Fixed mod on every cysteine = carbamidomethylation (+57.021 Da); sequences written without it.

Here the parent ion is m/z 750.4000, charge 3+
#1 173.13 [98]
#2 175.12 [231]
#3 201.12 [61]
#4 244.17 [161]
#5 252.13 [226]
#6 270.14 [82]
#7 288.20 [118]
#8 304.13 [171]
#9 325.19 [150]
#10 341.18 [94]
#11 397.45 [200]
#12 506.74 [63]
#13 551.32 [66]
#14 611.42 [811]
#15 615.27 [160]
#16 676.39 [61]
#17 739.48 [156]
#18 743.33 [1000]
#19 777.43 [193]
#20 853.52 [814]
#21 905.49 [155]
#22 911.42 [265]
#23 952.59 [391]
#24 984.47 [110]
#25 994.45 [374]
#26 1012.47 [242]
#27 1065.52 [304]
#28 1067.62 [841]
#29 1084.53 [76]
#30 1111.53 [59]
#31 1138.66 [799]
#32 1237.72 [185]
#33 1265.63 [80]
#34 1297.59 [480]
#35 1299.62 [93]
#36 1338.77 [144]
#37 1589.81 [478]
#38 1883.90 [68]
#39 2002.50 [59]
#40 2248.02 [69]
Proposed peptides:
  AEREEQPATVADVNQPLLIR (0.99)
Modified residues: none; Explained intensity: 76%; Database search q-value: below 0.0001; Neutral mass: 2248.178 Da; Residues whose order the peaks leave open: A1-E5, P7-A8, P16-L18
Peaks accounted for: internal TV-CO = 173.13, y1 = 175.12, internal TV = 201.12, internal PAT-H2O = 252.13, internal PAT = 270.14, y2 = 288.20, b9++ = 506.74, y5 = 611.42, b5 = 615.27, y6 = 739.48, b6 = 743.33, y7 = 853.52, b8 = 911.42, y8 = 952.59, a9 = 984.47, b9-H2O = 994.45, b9 = 1012.47, y9 = 1067.62, b10 = 1111.53, y10 = 1138.66, y11 = 1237.72, b12 = 1297.59, y12 = 1338.77

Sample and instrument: Species of origin: Schistosoma mansoni. Sample details: material: esophageal fragment of adult worm; time: adult, 45 days after mouse infection. Digestion was done with trypsin. Spectra were acquired on Q Exactive HF.